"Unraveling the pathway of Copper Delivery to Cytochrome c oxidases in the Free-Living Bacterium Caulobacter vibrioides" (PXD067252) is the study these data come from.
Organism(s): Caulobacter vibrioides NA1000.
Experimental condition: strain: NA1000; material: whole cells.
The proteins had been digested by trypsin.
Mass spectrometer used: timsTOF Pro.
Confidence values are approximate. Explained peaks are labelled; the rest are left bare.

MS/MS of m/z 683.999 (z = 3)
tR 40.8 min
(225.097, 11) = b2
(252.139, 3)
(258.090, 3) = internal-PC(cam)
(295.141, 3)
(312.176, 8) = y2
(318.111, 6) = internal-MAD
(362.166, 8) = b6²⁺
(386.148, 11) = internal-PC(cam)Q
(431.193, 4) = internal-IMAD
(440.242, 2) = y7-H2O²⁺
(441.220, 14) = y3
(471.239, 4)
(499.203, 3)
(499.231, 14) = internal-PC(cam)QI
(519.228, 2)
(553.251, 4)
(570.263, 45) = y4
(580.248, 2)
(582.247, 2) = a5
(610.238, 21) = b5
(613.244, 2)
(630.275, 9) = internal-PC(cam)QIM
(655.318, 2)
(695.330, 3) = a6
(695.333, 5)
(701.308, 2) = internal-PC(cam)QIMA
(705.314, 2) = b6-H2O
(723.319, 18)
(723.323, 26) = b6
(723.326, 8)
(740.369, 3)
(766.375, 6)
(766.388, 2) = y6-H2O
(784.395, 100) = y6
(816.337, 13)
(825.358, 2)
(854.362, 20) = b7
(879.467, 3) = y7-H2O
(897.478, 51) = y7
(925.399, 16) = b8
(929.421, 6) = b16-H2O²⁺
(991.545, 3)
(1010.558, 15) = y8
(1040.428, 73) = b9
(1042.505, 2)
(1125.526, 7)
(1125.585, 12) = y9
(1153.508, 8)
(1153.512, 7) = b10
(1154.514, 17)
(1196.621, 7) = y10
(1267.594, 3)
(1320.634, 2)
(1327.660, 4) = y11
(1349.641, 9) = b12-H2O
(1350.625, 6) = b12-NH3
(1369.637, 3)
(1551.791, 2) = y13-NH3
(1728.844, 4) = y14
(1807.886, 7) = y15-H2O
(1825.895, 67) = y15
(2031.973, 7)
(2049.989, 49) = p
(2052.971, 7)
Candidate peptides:
1. SHPC(cam)QIMADILTIEEHR: 99%
Modifications: carbamidomethylation on C4
Share of listed intensity explained: 83%
Protein match: Ornithine carbamoyltransferase (argF, Q9A653)
Position in protein: 136-152
Precursor neutral mass: 2048.975 Da
Residues the ladder does not order: S1-H2, C4-Q5, T12-I13, H16-R17